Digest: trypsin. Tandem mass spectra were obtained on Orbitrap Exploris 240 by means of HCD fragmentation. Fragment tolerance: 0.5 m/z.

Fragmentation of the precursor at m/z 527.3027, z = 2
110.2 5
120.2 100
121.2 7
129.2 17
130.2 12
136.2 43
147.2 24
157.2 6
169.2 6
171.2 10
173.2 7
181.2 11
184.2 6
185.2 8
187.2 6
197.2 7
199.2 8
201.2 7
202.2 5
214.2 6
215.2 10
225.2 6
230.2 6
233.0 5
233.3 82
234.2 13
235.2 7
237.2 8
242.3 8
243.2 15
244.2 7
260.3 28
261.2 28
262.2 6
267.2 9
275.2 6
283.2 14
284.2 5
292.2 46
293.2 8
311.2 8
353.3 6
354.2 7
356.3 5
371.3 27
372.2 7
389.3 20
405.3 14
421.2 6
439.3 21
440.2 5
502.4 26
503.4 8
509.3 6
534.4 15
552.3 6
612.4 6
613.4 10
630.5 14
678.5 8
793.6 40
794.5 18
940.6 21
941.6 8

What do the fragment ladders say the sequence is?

From precursor m/z 527.3027 and charge 2+, the neutral mass comes to 1052.591 Da.

y ladder, starting at 19.018 for water plus a proton, read from the C-terminus:
y1 147.2: +128.2 = K/Q
y2 260.3: +113.1 = L/I
y3 389.3: +129.0 = E
y4 502.4: +113.1 = L/I
y5 630.5: +128.1 = K/Q
y6 793.6: +163.1 = Y
y7 940.6: +147.0 = F
From the last y ion up to MH+: 113.0 = L/I

Beginning at a proton (1.007), read the b ions from the N-terminus:
b2 261.2: +260.2 = possibly E + M, or F + L/I, or L/I + M(+15.99), or P + Y
b4 552.3: +291.1 = possibly K/Q + Y
b6 794.5: +242.2 = possibly E + L/I, or K/Q + N
Delta (MH+ - H2O - last b): 241.1 = possibly K/Q + L/I

Peptide match IFYQIELK; calc. mass 1052.591 Da. Caveat: nothing in these steps tells L from I or K from Q.

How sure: confident
Assignments: y1 = 147.2, y2 = 260.3, y3 = 389.3, y4 = 502.4, y5 = 630.5, y6 = 793.6, y7 = 940.6, b2 = 261.2, b4 = 552.3, b6 = 794.5, y1-H2O = 129.2, y2-H2O = 242.3, y3-H2O = 371.3, y5-H2O = 612.4, y5-NH3 = 613.4, b4-H2O = 534.4, a2 = 233.3, b2-H2O or y2-NH3 = 243.2, immonium F = 120.2, immonium Y = 136.2, y4 iso1 = 503.4, y7 iso1 = 941.6